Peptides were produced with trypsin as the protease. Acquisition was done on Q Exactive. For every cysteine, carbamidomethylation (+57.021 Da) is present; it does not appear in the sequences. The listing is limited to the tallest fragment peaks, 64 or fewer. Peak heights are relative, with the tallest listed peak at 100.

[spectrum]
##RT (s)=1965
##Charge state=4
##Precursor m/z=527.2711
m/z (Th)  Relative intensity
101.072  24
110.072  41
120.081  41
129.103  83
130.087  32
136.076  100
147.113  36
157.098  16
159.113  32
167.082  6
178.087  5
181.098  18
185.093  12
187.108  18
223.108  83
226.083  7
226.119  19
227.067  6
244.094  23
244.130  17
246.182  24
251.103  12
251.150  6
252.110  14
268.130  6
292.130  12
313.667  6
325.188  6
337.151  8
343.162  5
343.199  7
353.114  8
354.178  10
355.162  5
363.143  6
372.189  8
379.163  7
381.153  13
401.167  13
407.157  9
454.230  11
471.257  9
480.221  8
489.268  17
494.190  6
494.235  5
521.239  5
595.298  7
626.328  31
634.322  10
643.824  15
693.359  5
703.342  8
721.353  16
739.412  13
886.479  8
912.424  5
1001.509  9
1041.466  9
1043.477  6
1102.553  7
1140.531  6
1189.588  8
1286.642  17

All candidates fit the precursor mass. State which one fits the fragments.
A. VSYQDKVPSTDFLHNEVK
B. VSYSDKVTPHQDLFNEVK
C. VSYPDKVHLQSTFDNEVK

Candidate A, VSYQDKVPSTDFLHNEVK. The number of matched b and y ions is 16 for A, 5 for B and 4 for C.

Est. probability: 99%
Peak annotations:
101.072 → immonium Q
110.072 → immonium H
120.081 → immonium F
129.103 → y1-H2O
130.087 → y1-NH3
136.076 → immonium Y
147.113 → y1
157.098 → int(PS-CO)
159.113 → a2
167.082 → int(PS-H2O)
185.093 → int(PS)
187.108 → b2
223.108 → int(SY-CO)
244.094 → int(QD)
244.130 → int(DK)
246.182 → y2
251.103 → int(SY)
251.150 → int(LH)
252.110 → int(HN)
292.130 → int(YQ)
313.667 → y5^2+
343.162 → int(NEV)
343.199 → int(DKV)
363.143 → int(HNE-H2O)
372.189 → int(QDK)
379.163 → int(SYQ)
381.153 → int(HNE)
401.167 → int(PSTD)
407.157 → int(YQD)
471.257 → y4-H2O
480.221 → int(HNEV)
489.268 → y4
494.190 → int(SYQD)
494.235 → int(LHNE)
595.298 → y10^2+
626.328 → y5
643.824 → y11^2+
693.359 → y12^2+
703.342 → b6-H2O
721.353 → b6
739.412 → y6
886.479 → y7
1001.509 → y8
1102.553 → y9
1189.588 → y10
1286.642 → y11